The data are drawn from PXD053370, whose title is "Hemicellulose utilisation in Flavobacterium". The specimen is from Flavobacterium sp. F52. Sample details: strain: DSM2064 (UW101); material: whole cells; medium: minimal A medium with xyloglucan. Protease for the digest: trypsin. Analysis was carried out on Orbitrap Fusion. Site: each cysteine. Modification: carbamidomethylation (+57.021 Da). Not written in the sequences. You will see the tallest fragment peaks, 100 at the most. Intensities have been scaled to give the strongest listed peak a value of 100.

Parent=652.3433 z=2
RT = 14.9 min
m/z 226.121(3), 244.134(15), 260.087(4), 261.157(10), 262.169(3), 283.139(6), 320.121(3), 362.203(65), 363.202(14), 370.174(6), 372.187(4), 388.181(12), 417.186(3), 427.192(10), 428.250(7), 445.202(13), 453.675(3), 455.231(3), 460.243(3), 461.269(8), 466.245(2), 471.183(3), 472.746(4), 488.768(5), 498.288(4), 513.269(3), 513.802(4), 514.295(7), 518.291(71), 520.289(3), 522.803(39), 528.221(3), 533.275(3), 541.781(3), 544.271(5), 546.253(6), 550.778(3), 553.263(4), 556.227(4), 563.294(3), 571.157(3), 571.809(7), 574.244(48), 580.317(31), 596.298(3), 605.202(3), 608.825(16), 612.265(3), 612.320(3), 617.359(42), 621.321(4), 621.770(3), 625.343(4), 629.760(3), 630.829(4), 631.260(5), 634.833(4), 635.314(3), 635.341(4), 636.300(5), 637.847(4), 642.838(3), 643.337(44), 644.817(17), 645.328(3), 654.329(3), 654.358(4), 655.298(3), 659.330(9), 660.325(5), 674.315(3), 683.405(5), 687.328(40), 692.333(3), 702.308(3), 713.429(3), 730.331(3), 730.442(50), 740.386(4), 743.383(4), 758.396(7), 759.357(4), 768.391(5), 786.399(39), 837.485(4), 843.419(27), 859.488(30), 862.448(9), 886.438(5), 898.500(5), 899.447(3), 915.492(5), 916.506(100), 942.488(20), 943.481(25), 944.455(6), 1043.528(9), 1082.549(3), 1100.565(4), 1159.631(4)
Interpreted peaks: b3 = 260.09, y3 = 261.16, y4 = 362.20, b4-H2O = 370.17, b4 = 388.18, b5-H2O = 427.19, KGEL internal = 428.25, b5 = 445.20, y5 = 461.27, b11-H2O++ = 513.27, y11-H2O++ = 513.80, y11-NH3++ = 514.30, y6 = 518.29, y11++ = 522.80, b12-H2O++ = 541.78, a6 = 546.25, b12++ = 550.78, y12-NH3++ = 571.81, b6 = 574.24, y12++ = 580.32, y13++ = 608.83, y7 = 617.36, precursor-H2O++ = 643.34, a7 = 659.33, b7 = 687.33, y8 = 730.44, b8-H2O = 768.39, b8 = 786.40, b9 = 843.42, y9 = 859.49, y10-H2O = 898.50, y10 = 916.51, b10 = 942.49, b11 = 1043.53, b12-H2O = 1082.55, b12 = 1100.57, y12 = 1159.63
Potential peptides:
* SGDKGELVGVTGGK (confidence 99%)
Modified residues: none; Elemental formula: C54H94N16O21; Calculated monoisotopic mass: 1302.6779 Da; Bonds covered: 12 of 13; Precursor neutral mass: 1302.672 Da; Order not shown by the fragments: G13-K14